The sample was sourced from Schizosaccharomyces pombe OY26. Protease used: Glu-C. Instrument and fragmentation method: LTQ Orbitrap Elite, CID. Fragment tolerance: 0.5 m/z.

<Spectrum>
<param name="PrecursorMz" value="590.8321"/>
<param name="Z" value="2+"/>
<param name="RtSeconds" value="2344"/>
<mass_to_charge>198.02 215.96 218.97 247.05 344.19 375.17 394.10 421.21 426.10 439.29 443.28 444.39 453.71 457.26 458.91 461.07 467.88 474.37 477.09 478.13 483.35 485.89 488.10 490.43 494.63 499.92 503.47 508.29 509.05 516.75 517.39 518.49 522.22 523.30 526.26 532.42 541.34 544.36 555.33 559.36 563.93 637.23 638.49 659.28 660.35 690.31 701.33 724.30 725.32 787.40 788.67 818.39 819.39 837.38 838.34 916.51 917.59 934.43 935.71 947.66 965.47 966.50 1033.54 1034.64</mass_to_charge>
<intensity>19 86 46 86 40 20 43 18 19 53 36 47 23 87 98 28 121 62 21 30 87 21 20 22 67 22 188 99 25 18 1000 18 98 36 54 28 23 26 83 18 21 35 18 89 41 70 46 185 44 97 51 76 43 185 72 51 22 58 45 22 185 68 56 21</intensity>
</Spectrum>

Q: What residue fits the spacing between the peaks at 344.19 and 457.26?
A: With a residue mass of 113.08, leucine or isoleucine (L/I) matches the gap of 113.07.

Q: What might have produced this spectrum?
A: SKKLSDKFVE
Probability: 99%

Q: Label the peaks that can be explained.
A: 198.02 is b2-H2O | 215.96 is b2 | 247.05 is y2 | 344.19 is b3 | 394.10 is y3 | 439.29 is b4-H2O | 457.26 is b4 | 467.88 is b8 2+ | 483.35 is y8 2+ | 517.39 is b9 2+ | 522.22 is y4 | 523.30 is y4 iso1 | 526.26 is b5-H2O | 544.36 is b5 | 637.23 is y5 | 659.28 is b6 | 660.35 is b6 iso1 | 724.30 is y6 | 725.32 is y6 iso1 | 787.40 is b7 | 837.38 is y7 | 838.34 is y7 iso1 | 916.51 is b8-H2O | 934.43 is b8 | 965.47 is y8 | 966.50 is y8 iso1 | 1033.54 is b9 | 1034.64 is b9 iso1

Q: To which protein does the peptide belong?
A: Uncharacterized protein C458.02c (SPAC458.02c, Q9P3W6), residues 176 to 185.

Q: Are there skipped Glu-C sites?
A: No missed sites.